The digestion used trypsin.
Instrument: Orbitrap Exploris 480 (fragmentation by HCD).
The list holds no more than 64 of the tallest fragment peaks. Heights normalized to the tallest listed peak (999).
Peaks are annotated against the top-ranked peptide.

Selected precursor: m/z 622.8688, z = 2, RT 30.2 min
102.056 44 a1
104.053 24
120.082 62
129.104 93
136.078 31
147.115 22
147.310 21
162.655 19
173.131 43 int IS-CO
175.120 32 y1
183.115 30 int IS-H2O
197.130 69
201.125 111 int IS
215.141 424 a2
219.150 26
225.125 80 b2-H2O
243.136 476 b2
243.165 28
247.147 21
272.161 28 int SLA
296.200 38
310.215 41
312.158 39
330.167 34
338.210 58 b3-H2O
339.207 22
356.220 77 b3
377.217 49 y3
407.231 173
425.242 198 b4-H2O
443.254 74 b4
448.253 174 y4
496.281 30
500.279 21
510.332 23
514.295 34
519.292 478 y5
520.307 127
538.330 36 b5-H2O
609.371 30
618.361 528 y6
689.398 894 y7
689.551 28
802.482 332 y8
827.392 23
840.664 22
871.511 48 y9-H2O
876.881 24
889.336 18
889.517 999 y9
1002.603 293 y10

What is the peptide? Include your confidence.
ELISLAVAATTR - near certain, 99%

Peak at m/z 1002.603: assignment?
The ion y10 accounts for m/z 1002.603: the last 10 residues (ISLAVAATTR), charge 1+.

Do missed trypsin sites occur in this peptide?
None were missed.

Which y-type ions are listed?
y1, y3, y4, y5, y6, y7, y8, y9 and y10.

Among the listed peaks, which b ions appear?
b2, b3 and b4.